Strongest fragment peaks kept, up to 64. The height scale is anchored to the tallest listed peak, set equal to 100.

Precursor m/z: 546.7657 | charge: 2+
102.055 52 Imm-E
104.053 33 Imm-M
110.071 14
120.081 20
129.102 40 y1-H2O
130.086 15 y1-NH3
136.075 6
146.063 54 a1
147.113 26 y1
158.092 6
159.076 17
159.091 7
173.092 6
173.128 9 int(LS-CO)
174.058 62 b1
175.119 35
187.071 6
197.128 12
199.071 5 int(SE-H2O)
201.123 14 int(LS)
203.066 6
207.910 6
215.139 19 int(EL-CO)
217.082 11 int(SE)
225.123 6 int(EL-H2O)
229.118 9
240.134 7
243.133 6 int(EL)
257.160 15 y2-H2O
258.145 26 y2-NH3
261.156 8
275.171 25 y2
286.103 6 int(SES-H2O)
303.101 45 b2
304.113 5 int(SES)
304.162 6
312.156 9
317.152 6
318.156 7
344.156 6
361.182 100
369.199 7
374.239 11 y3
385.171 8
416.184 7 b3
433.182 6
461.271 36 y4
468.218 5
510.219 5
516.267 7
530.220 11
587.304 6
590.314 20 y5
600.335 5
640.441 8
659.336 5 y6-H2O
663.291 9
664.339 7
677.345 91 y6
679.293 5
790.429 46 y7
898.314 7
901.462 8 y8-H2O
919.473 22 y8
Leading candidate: [Acetyl]-MELSESVQK [confident, 99%]
PTMs: acetylation on the N-terminus; Formula: C45H77N11O18S; Precursor mass error: -0.0 ppm; Cleavages seen: 8 of 8; Organism: Homo sapiens; Precursor neutral mass: 1091.517 Da

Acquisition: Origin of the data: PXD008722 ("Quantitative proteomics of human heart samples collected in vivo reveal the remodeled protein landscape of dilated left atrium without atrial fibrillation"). The sample was sourced from Homo sapiens. Recorded for this sample: material: right atrium biopsy; clinical group: mitral valve regurgitation; fraction: 4. Enzyme: trypsin. Instrument = Q Exactive; fragmentation = HCD.